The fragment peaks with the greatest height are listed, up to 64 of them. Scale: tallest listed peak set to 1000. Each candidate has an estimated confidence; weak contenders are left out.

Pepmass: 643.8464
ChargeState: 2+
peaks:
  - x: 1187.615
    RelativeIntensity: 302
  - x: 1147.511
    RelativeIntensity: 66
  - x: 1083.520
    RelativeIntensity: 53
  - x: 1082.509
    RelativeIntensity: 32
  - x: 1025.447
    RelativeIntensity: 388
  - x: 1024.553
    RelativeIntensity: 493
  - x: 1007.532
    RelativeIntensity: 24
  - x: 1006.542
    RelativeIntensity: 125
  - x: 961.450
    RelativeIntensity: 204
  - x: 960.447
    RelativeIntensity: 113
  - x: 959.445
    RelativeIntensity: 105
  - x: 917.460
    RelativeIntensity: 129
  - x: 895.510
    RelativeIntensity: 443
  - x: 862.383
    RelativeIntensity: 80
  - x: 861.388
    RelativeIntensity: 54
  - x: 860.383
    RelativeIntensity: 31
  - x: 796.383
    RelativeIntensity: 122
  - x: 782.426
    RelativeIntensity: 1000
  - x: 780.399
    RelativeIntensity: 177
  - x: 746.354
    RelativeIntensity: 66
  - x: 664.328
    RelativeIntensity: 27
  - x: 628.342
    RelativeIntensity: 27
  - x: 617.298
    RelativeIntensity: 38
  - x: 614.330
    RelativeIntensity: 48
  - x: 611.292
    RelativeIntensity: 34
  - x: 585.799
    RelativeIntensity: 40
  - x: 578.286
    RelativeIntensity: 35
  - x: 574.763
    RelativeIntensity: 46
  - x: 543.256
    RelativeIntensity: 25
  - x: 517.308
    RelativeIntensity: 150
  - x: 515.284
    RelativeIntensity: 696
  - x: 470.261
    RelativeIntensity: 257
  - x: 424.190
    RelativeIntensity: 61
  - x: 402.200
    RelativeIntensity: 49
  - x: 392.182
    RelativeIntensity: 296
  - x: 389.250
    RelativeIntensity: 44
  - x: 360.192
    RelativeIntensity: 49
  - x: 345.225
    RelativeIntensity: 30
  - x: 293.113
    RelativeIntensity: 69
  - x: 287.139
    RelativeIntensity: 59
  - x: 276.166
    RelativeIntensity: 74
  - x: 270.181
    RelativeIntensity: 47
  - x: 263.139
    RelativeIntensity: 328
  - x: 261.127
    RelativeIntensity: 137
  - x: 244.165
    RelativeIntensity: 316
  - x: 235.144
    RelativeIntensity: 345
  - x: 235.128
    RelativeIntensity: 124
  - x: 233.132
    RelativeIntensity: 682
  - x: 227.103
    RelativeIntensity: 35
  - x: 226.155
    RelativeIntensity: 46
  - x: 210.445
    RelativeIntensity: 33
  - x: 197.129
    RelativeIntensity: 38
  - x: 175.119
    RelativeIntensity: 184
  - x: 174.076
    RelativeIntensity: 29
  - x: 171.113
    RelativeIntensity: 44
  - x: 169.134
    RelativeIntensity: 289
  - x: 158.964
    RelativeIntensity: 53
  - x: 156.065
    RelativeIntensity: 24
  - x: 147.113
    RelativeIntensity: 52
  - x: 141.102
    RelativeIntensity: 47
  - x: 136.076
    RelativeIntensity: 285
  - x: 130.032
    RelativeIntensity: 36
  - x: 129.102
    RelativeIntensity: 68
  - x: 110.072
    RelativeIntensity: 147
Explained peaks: 175.119 [y1+], 276.166 [y2+], 389.250 [y3+], 517.308 [y4+], 782.426 [y6+], 895.510 [y7+], 1024.553 [y8+], 1187.615 [y9+], 263.139 [b2+], 392.182 [b3+], 628.342 [y5-NH3+], 1006.542 [y8-H2O+], 1007.532 [y8-NH3+], 585.799 [y9-NH3++], 235.144 [a2+], 293.113 [internal YE], 543.256 [internal YEIH], 110.072 [imm H], 136.076 [imm Y]
Call: VYEIHQQITR
Confidence in the match: 0.99
Modifications: none; Chemical formula: C57H91N17O17; Monoisotopic mass: 1285.6779 Da; Intensity explained: 46%; Protein match: Blue (type 1) copper domain-containing protein (NCAV_0833, A0A2K5AQU3); Protein's organism: Candidatus Nitrosocaldus; Precursor neutral mass: 1285.678 Da; Residues the ladder does not order: H5-Q6

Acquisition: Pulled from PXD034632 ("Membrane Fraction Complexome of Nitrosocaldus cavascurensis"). Species sampled: Candidatus Nitrosocaldus cavascurensis. Sample details: material: cell membrane fraction; medium: freshwater medium with 1 mM ammonium chloride and 1 mM pyruvate; setting: bioreactor batch culture at 68 °C, pH 7.0; extract: n-dodecyl-beta-D-maltoside solubilized membrane proteins, blue-native PAGE gel bands. Enzymatic digestion was performed using trypsin. Spectra from Q Exactive HF. The software merged each recognised isotope cluster into one peak at charge 1.